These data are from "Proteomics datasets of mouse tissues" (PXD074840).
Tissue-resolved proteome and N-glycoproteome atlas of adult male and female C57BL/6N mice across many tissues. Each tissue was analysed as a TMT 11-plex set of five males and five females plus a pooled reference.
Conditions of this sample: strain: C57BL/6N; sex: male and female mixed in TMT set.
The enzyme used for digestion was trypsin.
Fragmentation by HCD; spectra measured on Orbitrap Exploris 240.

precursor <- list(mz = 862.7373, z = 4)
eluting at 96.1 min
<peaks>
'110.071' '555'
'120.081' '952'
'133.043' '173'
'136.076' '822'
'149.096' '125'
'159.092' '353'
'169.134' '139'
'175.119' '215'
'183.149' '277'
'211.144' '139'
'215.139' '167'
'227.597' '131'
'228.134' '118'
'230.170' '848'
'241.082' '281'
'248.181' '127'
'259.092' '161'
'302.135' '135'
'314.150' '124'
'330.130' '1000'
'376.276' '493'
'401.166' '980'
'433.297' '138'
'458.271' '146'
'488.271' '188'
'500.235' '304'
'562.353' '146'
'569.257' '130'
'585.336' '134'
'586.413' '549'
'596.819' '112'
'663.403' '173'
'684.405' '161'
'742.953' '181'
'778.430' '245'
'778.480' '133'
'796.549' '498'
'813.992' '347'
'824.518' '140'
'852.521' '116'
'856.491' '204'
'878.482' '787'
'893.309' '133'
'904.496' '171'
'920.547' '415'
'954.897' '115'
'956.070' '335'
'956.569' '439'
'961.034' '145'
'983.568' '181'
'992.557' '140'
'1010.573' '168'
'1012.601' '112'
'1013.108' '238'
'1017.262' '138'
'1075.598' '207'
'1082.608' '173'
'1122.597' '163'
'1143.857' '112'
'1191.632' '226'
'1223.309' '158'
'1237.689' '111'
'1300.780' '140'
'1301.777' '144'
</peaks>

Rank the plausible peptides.
(+42.01)-TDAAVSFAK(+229.16)DFLAGGVAAAISK(+229.16)TAVAPIER (0.99)

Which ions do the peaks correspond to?
330.130: b3; 401.166: b4; 120.081: immonium F; 230.170: cleaved tag; 956.569: y18^2+ 13C; 920.547: y17^2+; 813.992: y14^2+; 956.070: y18^2+; 500.235: b5; 241.082: b2-H2O; 1013.108: y19^2+ 13C; 175.119: y1; 856.491: y8; 742.953: y12^2+; 983.568: y25^3+; 663.403: SFAK(+229.16) internal; 259.092: b2; 684.405: y6; 1301.777: y10 13C; 1300.780: y10; 302.135: a3; 585.336: y5; 778.480: y13^2+; 569.257: b6-H2O; 228.134: GVA internal; 1012.601: y19^2+

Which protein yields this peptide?
ADP/ATP translocase 2 (Slc25a5, P51881), residues 2 to 31.